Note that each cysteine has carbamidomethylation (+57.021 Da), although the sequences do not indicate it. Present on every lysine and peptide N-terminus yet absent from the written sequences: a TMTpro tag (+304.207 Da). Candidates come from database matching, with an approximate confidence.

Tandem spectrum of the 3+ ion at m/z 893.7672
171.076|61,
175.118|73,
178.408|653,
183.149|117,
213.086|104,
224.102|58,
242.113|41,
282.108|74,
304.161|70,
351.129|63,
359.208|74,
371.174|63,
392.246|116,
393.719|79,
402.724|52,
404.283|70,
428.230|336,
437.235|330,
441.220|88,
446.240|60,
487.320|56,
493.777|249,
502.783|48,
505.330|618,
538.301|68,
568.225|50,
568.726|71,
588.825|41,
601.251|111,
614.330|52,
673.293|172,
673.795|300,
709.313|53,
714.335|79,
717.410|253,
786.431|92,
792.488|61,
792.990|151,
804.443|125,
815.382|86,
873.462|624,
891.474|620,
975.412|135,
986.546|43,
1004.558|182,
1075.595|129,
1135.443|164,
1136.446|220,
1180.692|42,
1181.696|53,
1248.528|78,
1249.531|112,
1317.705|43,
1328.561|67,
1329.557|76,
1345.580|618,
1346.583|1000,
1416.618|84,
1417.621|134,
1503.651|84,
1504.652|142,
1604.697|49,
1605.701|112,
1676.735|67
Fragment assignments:
175.118	y1
213.086	internal-PD
304.161	y2
371.174	internal-PLC
392.246	b1
441.220	y3
487.320	b2-H2O
505.330	b2
568.225	y8++
601.251	y4
673.293	y10++
714.335	y5
717.410	b4
786.431	b5-H2O
804.443	b5
815.382	y6
873.462	b6-H2O
891.474	b6
975.412	y7
986.546	b7-H2O
1004.558	b7
1075.595	b8
1135.443	y8
1136.446	y8 iso1
1248.528	y9
1249.531	y9 iso1
1328.561	y10-NH3
1329.557	y10-NH3 iso1
1345.580	y10
1346.583	y10 iso1
1416.618	y11
1417.621	y11 iso1
1503.651	y12
1504.652	y12 iso1
1604.697	y13
Peptide call: SLPDSSLATSAPLCCTLCHER [0.99]
Modified residues: only the fixed ones
Chemical formula: C104[13C]7H184N30[15N]2O38S3
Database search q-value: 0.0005
Source protein: Interferon regulatory factor 2-binding protein 2 (IRF2BP2, Q7Z5L9)
Position in protein: 492-512

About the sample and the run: Source organism: Homo sapiens. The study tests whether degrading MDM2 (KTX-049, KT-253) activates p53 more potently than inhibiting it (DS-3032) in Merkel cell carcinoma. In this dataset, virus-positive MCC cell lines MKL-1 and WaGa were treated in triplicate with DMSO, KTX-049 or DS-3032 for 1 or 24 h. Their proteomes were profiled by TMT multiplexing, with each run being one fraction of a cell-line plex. Enzyme used for proteolysis: trypsin. Instrument = Orbitrap Fusion Lumos; fragmentation = HCD.